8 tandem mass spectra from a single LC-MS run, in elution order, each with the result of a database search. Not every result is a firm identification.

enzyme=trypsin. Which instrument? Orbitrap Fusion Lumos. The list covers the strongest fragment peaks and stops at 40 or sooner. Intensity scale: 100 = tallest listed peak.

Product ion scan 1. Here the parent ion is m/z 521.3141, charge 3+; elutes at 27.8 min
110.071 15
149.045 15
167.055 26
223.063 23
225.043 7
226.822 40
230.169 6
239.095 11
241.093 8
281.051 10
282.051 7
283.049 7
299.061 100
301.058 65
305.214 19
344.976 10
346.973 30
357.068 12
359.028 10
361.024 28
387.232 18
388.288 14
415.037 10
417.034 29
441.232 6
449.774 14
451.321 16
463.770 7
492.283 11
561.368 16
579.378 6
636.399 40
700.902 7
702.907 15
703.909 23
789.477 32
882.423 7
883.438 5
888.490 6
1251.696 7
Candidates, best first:
1. K(+304.21)QLDHGQK(+304.21)	fairly confident
2. (+304.21)-KQLDHGQK(+304.21)	doubtful
Too few site-determining ions to place the modification firmly.
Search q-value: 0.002
Peak identities, assuming the first: 110.071 = H immonium | 305.214 = cleaved tag | 387.232 = y_4++ | 451.321 = y_1 | 463.770 = b_5++ | 492.283 = b_6++ | 561.368 = b_2 | 579.378 = y_2 | 636.399 = y_3 | 789.477 = b_4 | 888.490 = y_5

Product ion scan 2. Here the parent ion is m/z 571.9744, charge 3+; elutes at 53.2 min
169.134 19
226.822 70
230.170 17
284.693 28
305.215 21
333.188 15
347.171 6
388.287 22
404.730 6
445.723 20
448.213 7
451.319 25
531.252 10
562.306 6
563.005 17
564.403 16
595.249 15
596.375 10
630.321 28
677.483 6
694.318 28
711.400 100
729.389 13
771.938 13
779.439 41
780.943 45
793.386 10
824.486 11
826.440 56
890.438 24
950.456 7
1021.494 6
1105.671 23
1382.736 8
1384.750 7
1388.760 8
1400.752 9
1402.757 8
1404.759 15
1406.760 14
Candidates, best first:
1. K(+304.21)YDIPVVM(+15.99)DSAR	fairly confident
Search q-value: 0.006
Peak identities: 305.215 = cleaved tag | 333.188 = y_3 | 445.723 = y_8++ | 448.213 = y_4 | 531.252 = y_5-CH4SO | 595.249 = y_5 | 596.375 = b_2 | 630.321 = y_6-CH4SO | 694.318 = y_6 | 711.400 = b_3 | 729.389 = y_7-CH4SO | 793.386 = y_7 | 824.486 = b_4 | 826.440 = y_8-CH4SO | 890.438 = y_8 | 1404.759 = b_10-CH4SO

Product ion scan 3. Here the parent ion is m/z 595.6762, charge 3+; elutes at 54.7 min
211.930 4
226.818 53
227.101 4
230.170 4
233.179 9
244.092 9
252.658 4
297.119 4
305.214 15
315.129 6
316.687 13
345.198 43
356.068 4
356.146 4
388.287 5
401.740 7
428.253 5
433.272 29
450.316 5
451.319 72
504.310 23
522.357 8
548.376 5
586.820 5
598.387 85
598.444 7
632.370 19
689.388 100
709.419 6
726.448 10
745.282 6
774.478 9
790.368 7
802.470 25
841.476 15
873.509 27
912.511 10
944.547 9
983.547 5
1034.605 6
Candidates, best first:
1. (+304.21)-QAQGLAAN(+0.98)QFK(+304.21)	fairly confident
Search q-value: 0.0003 | Protein: Outer membrane protein (Bd2767, Q6MJK8) | Residues: 98-108
Peak identities: 244.092 = int. N(+0.98)Q | 305.214 = cleaved tag | 315.129 = int. AN(+0.98)Q | 433.272 = b_1 | 451.319 = y_1 | 504.310 = b_2 | 598.387 = y_2 | 632.370 = b_3 | 689.388 = b_4 | 709.419 = y_3-NH3 | 726.448 = y_3 | 774.478 = a_5 | 802.470 = b_5 | 841.476 = y_4 | 873.509 = b_6 | 912.511 = y_5 | 944.547 = b_7 | 983.547 = y_6

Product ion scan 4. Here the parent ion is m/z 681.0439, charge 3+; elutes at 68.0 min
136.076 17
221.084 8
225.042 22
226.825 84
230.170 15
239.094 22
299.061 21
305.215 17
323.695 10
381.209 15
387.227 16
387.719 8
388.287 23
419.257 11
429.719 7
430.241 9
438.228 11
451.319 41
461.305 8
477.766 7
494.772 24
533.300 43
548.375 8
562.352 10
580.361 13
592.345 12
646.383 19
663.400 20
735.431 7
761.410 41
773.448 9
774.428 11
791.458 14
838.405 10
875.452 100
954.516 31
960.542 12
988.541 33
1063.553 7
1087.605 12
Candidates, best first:
1. (+304.21)-NNLDNLVYQT(-18.01)EK(+304.21)	fairly confident
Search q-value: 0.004 | Protein: Chaperone protein DnaK (dnaK, Q6MNF8) | Residues: 529-540
Peak identities: 136.076 = Y immonium | 305.215 = cleaved tag | 387.227 = y_4-H2O++ | 387.719 = y_4-NH3++ | 419.257 = b_1 | 451.319 = y_1 | 477.766 = y_5++ | 533.300 = b_2 | 562.352 = y_2-H2O | 580.361 = y_2 | 646.383 = b_3 | 663.400 = y_3 | 761.410 = b_4 | 773.448 = y_4-H2O | 774.428 = y_4-NH3 | 791.458 = y_4 | 875.452 = b_5 | 954.516 = y_5 | 960.542 = a_6 | 988.541 = b_6 | 1087.605 = b_7

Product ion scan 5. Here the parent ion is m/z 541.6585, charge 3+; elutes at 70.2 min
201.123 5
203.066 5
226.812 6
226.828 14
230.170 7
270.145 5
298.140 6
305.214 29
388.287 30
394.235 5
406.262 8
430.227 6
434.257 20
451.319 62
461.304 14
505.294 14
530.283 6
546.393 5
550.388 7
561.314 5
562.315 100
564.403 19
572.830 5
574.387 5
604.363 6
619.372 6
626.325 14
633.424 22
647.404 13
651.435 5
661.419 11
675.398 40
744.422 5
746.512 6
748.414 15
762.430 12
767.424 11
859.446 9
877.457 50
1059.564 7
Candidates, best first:
1. (+304.21)-EAGLSDLS(-18.01)LK(+304.21)	leaning
2. (+304.21)-EAGLSD(-18.01)LSLK(+304.21)	doubtful
Too few site-determining ions to place the modification firmly.
Peak identities, assuming the first: 201.123 = int. LS | 203.066 = int. SD | 298.140 = int. DLS(-18.01) | 305.214 = cleaved tag | 406.262 = a_1 | 434.257 = b_1 | 451.319 = y_1 | 505.294 = b_2 | 546.393 = y_2-H2O | 562.315 = b_3 | 564.403 = y_2 | 633.424 = y_3 | 647.404 = a_4 | 675.398 = b_4 | 744.422 = b_5-H2O | 746.512 = y_4 | 762.430 = b_5 | 859.446 = b_6-H2O | 877.457 = b_6 | 1059.564 = b_8

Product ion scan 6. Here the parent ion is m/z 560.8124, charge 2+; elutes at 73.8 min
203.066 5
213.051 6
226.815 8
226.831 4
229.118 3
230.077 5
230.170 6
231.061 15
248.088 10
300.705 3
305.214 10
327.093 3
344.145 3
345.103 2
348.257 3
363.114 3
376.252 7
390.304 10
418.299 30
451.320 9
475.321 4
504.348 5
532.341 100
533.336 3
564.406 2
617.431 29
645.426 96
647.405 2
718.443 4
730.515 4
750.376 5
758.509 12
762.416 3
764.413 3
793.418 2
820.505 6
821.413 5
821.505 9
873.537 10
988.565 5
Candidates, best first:
1. (+304.21)-INLLDDN	confident
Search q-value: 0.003
Peak identities: 229.118 = int. LD | 230.077 = y_2-H2O | 231.061 = y_2-NH3 | 248.088 = y_2 | 305.214 = cleaved tag | 344.145 = int. LDD | 345.103 = y_3-H2O | 363.114 = y_3 | 390.304 = a_1 | 418.299 = b_1 | 504.348 = a_2 | 532.341 = b_2 | 617.431 = a_3 | 645.426 = b_3 | 730.515 = a_4 | 758.509 = b_4 | 873.537 = b_5 | 988.565 = b_6

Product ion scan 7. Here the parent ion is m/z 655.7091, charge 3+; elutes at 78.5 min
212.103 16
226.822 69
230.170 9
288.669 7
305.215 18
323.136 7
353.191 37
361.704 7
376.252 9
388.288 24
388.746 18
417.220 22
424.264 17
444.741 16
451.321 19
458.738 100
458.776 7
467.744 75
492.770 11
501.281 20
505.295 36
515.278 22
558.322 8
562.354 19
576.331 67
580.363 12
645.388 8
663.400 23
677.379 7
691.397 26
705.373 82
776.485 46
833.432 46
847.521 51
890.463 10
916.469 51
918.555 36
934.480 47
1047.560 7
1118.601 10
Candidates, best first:
1. (+304.21)-AEAEQTLAALT(-18.01)EK(+304.21)	leaning
2. (+304.21)-AEAEQTLAALTE(-18.01)K(+304.21)	doubtful
Too few site-determining ions to place the modification firmly.
Peak identities, assuming the first: 305.215 = cleaved tag | 376.252 = b_1 | 388.746 = y_4++ | 424.264 = y_5++ | 451.321 = y_1 | 505.295 = b_2 | 558.322 = b_3-H2O | 562.354 = y_2-H2O | 576.331 = b_3 | 580.363 = y_2 | 645.388 = y_3-H2O | 663.400 = y_3 | 677.379 = a_4 | 705.373 = b_4 | 776.485 = y_4 | 833.432 = b_5 | 847.521 = y_5 | 916.469 = b_6-H2O | 918.555 = y_6 | 934.480 = b_6 | 1047.560 = b_7 | 1118.601 = b_8

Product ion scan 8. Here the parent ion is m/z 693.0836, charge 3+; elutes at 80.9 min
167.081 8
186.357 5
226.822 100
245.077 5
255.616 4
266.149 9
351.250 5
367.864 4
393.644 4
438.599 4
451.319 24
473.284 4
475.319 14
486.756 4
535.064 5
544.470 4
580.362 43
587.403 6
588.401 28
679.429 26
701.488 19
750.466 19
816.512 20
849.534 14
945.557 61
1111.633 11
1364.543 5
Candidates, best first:
1. (+304.21)-GIILDEPSVVAVQ(+0.98)K(+304.21)	confident
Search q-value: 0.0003 | Protein: Cell shape-determining protein MreB (mreB, Q6MR84) | Residues: 48-61
Peak identities: 245.077 = int. DE | 451.319 = y_1 | 475.319 = b_2 | 580.362 = y_2 | 588.401 = b_3 | 679.429 = y_3 | 701.488 = b_4 | 750.466 = y_4 | 816.512 = b_5 | 849.534 = y_5 | 945.557 = b_6 | 1111.633 = b_8-H2O